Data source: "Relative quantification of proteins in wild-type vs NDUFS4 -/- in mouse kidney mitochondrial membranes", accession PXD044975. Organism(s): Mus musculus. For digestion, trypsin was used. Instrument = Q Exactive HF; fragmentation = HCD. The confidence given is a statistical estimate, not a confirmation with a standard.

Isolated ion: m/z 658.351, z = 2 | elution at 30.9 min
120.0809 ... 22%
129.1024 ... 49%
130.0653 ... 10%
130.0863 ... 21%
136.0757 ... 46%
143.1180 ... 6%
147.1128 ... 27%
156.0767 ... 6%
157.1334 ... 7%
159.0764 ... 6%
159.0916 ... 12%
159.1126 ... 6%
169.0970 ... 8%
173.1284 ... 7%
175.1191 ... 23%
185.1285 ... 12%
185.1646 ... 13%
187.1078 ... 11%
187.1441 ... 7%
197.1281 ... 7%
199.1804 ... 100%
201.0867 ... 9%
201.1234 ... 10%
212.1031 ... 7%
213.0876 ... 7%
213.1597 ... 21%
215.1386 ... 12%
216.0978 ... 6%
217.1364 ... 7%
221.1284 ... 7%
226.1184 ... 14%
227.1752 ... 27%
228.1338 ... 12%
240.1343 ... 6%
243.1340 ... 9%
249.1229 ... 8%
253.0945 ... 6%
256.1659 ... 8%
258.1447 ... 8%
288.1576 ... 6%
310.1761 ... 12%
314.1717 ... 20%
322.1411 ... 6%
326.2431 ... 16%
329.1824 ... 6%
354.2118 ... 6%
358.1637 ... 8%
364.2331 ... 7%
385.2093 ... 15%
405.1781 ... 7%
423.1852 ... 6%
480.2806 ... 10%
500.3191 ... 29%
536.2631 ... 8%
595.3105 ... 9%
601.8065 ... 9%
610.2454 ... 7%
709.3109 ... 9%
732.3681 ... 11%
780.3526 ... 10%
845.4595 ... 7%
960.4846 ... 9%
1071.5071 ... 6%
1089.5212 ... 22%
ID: IIEN(deam)LHDVAYK (prob. 99%)
Modifications: deamidation on N4
Molecular formula: C60H94N14O19
Theoretical neutral mass: 1314.6820 Da
Share of listed intensity explained: 45%
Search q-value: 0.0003
Taxon: Mus musculus
Precursor neutral mass: 1314.687 Da
Residues whose order the peaks leave open: V8-A9
Peak assignments:
147.1128	y1
310.1761	y2
480.2806	y4
595.3105	y5
732.3681	y6
845.4595	y7
960.4846	y8
1089.5212	y9
601.8065	y10 2+
227.1752	b2
129.1024	y1-H2O
130.0863	y1-NH3
1071.5071	y9-H2O
536.2631	y9-H2O 2+
199.1804	a2
358.1637	int IEN(deam)
136.0757	imm Y